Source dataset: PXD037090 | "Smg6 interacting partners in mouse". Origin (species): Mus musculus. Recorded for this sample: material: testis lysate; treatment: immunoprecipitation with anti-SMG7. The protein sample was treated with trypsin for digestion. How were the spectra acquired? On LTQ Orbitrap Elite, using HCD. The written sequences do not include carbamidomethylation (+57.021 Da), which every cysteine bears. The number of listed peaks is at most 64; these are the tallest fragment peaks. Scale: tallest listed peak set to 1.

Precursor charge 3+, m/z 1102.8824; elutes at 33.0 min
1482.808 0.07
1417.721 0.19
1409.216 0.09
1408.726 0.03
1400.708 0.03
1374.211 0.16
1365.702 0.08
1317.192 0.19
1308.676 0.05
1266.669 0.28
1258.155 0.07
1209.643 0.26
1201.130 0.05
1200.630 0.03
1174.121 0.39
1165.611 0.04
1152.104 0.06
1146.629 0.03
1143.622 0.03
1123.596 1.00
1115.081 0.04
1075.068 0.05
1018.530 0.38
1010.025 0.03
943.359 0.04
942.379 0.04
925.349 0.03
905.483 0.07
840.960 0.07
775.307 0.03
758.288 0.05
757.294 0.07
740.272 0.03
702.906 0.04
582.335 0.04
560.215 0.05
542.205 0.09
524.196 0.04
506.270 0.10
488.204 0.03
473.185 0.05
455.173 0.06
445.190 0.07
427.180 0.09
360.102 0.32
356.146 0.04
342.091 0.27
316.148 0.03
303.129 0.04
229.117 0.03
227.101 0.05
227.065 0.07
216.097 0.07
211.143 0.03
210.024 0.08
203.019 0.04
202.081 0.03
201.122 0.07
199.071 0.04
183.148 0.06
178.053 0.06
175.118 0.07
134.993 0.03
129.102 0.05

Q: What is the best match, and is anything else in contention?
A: EDDLSNTNATPLPEEFELQGFLALRPSFR - 99%

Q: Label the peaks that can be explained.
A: y1 (175.118); y4 (506.270); y10 2+ (582.335); y12 2+ (702.906); y14 2+ (840.960); y15 2+ (905.483); y17 2+ (1018.530); y18 2+ (1075.068); y19 2+ (1123.596); y20 2+ (1174.121); y21 2+ (1209.643); y22 2+ (1266.669); y23 2+ (1317.192); y24 2+ (1374.211); y25 2+ (1417.721); b3 (360.102); b4 (473.185); b5 (560.215); b7 (775.307); y10-NH3 (1146.629); y17-NH3 2+ (1010.025); y19-NH3 2+ (1115.081); y20-NH3 2+ (1165.611); y21-H2O 2+ (1200.630); y21-NH3 2+ (1201.130); y22-NH3 2+ (1258.155); y23-NH3 2+ (1308.676); y24-NH3 2+ (1365.702); y25-H2O 2+ (1408.726); y25-NH3 2+ (1409.216); b2-H2O (227.065); b3-H2O (342.091); b4-H2O (455.173); b5-H2O (542.205); b7-H2O (757.294); b7-NH3 (758.288); b9-H2O (942.379); b9-NH3 (943.359); a4 (445.190); int PL-CO (183.148); int LS (201.122); int SN (202.081); int PL (211.143); int NT (216.097); int PE (227.101); int DL (229.117); int SNT (303.129); int DLS (316.148); int PEE (356.146)

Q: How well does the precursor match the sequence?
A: m/z calculated: 1102.8808. Resulting error: +1.5 ppm.

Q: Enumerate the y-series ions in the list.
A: y1, y4, y10, y12, y14, y15, y17, y18, y19, y20, y21, y22, y23, y24 and y25.